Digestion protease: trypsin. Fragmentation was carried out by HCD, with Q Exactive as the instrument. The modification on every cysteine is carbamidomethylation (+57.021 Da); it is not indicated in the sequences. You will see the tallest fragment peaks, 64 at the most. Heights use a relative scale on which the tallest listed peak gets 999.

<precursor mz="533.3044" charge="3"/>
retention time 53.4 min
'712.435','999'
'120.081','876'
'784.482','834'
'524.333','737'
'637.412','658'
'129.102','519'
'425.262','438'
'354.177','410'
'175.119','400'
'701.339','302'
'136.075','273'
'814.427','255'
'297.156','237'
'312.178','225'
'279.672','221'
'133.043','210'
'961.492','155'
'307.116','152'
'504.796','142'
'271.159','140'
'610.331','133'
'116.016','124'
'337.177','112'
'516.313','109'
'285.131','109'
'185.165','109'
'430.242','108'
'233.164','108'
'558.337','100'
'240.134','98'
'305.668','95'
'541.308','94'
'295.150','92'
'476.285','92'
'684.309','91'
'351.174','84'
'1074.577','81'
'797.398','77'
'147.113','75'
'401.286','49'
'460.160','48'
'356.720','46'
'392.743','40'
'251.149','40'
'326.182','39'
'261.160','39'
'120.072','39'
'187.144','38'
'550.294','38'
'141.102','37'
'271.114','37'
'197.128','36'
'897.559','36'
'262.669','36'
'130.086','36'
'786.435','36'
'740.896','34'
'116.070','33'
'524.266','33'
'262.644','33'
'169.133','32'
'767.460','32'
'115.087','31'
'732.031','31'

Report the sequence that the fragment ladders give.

The 3+ precursor at m/z 533.3044 corresponds to a neutral mass of 1596.891 Da.

Reading from the C-terminal end, the y series starts at water plus a proton (19.018):
y1 175.119: +156.101 = R
y2 312.178: +137.059 = H
y3 425.262: +113.084 = L/I
y4 524.333: +99.071 = V
y5 637.412: +113.079 = L/I
y6 784.482: +147.070 = F
y7 897.559: +113.077 = L/I
Taking the last y ion from MH+ leaves 700.34 = a stretch that the mass alone does not identify

b series from the N-terminal end, starting value H+ (1.007):
b 541.308: +540.301 = a stretch that the mass alone does not identify
b 701.339: +160.031 = C(+57.02)
b 814.427: +113.088 = L/I
b 961.492: +147.065 = F
b 1074.577: +113.085 = L/I

Putting the steps together: <gap 540.301>CLFLVLHR. This is not a full sequence. L = Leu or Ile.

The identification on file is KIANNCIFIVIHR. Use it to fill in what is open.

KIANN weighs 540.302, for the gap of 540.301.
Calculated mass 1596.892 Da; observed 1596.891 Da.

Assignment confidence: very strong
Labelled peaks:
mz,ion
175.119,y1
312.178,y2
425.262,y3
524.333,y4
262.669,y4^2
637.412,y5
784.482,y6
392.743,y6^2
897.559,y7
541.308,b5
271.159,b5^2
701.339,b6
351.174,b6^2
814.427,b7
961.492,b8
1074.577,b9
295.150,y2-17
767.460,y6-17
262.644,b5-17^2
684.309,b6-17
797.398,b7-17
233.164,IF-28 internal
251.149,IH internal
261.160,IF internal
460.160,ANNC internal
120.081,immonium F
133.043,immonium C(cam)